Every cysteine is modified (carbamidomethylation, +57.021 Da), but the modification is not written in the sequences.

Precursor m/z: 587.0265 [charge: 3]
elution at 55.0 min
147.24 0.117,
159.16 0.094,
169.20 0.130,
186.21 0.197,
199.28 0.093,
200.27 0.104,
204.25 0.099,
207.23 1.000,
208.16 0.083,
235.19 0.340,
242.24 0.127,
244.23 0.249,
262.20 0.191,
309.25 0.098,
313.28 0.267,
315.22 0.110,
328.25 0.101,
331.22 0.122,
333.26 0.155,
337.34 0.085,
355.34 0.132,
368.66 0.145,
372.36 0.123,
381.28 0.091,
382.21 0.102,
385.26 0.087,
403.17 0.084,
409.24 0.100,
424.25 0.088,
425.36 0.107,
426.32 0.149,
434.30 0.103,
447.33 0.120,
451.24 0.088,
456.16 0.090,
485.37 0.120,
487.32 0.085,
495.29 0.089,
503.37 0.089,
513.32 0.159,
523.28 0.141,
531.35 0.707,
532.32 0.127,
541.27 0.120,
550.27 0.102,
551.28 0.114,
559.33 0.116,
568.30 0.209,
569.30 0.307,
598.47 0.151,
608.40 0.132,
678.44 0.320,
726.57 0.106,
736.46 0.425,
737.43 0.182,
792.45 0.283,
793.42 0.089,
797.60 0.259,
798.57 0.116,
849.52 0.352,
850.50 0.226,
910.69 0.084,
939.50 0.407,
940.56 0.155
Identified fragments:
y1	147.24
a2	186.21
y2	244.23
b3	315.22
y3-NH3	355.34
y3	372.36
a4	424.25
b8++	425.36
b4-H2O	434.30
y8++	456.16
y4	485.37
y5	598.47
b6	608.40
y6	726.57
b7	736.46
b7 13C	737.43
y7	797.60
y7 13C	798.57
b8	849.52
b8 13C	850.50
y8	910.69
Best candidate: NVTHGVQIIAQLLKPK
Reliability: 0.99
Modified residues: none
Chemical formula: C80H139N23O21
Monoisotopic mass: 1758.0516 Da
Precursor mass error: +3.5 ppm
Bonds covered: 11 of 15
Protein match: Choline dehydrogenase, putative (Tb10.70.7840, Q38CJ1)
Position in protein: 375-390
Neutral mass: 1758.058 Da

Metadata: The sample material stems from Trypanosoma brucei. The sample: strain: procyclic form 29-13; material: mitochondrial extract; extract: streptavidin pulldown of biotinylated proteins; genotype: RESC6-TurboID, RESC14 RNAi. The proteins were cleaved with trypsin. MS/MS on Orbitrap Fusion Lumos, fragmentation by HCD. Expect fragment mass errors of up to 0.5 m/z.